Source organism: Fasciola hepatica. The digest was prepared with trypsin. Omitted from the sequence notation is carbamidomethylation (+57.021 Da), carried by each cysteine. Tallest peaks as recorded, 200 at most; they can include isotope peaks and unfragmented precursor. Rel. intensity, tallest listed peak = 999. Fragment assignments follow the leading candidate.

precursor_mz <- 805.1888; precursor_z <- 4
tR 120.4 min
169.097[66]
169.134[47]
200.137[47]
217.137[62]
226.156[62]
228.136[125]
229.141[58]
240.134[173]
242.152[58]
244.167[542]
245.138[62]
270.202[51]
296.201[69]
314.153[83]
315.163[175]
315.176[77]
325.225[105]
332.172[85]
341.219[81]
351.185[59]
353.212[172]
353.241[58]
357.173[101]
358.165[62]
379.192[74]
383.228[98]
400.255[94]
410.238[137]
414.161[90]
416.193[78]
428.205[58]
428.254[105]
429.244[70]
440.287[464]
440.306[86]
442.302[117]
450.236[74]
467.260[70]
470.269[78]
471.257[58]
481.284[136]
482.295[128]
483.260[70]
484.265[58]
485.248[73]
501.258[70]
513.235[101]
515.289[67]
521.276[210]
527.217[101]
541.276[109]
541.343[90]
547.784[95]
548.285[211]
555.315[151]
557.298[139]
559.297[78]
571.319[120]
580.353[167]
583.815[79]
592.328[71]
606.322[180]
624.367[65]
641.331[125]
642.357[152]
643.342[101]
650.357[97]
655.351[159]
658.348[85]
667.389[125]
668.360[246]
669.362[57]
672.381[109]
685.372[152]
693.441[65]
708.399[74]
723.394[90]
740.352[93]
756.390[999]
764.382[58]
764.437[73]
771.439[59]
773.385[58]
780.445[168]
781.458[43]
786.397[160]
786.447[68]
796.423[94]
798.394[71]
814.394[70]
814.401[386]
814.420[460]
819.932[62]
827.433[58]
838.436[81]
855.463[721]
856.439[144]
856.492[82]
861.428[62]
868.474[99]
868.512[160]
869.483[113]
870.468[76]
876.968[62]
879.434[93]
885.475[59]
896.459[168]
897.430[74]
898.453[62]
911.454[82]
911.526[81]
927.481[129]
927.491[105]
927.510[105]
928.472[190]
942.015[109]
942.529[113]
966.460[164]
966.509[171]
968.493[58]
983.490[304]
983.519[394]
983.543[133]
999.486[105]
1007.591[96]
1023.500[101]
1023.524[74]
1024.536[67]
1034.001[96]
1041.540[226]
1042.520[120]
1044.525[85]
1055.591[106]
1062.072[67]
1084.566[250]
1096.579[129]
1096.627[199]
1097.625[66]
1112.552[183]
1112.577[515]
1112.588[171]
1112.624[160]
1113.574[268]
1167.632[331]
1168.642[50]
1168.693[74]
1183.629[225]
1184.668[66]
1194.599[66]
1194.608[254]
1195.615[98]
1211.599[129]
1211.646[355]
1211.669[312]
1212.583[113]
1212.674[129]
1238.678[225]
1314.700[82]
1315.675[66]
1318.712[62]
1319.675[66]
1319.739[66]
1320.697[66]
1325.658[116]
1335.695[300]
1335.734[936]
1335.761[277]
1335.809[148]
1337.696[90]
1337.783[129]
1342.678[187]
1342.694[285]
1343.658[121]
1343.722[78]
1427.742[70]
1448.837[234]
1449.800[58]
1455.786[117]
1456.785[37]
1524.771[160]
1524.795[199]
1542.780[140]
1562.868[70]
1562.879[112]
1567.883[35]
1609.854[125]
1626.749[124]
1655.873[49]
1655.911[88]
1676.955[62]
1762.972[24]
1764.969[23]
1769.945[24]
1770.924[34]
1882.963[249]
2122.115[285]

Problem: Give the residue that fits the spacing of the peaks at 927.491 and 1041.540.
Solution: A gap of 114.049 fits asparagine (N), residue mass 114.043.

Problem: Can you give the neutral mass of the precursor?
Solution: Result 3216.726 Da; calc: (m/z − 1.00728) × 4.

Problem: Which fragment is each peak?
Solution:
169.10: int(PA)
226.16: y2-18
228.14: int(LN)
240.13: int(PAA)
242.15: int(IQ)
244.17: y2
325.23: y3-18
341.22: int(LNL)
414.16: int(NSDP)
428.25: int(LSLN)
440.29: y4
470.27: b4
483.26: y9-18^2
521.28: b9^2
547.78: b10-18^2
548.29: b10-17^2
555.32: y5
571.32: b5
606.32: b11^2
642.36: y6
668.36: y13^2
685.37: b6
756.39: y7
814.40: b7
819.93: b15-17^2
838.44: y8-17
855.46: y8
876.97: b16-17^2
885.48: b16^2
927.49: b8
942.02: b17^2
966.51: y9-17
983.52: y9
1023.52: b9-18
1024.54: b9-18 isotope
1041.54: b9
1096.58: y10
1112.58: b10
1113.57: b10 isotope
1167.63: y11
1168.64: y11 isotope
1194.61: b11-17
1195.62: b11-17 isotope
1211.65: b11
1238.68: y12
1318.71: y13-17
1325.66: b12-17
1335.73: y13
1342.68: b12
1448.84: y14
1455.79: b13
1456.79: b13 isotope
1524.80: b14-18
1542.78: b14
1562.88: y15
1655.87: b15
1762.97: y17
1769.95: b16
2122.12: b20

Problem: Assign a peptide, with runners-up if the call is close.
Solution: {"LREATNELNAVMLSLNLPAAIQVNSDPVPK": "99%"}

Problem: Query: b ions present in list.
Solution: b4, b5, b6, b7, b8, b9, b10, b11, b12, b13, b14, b15, b16, b17 and b20.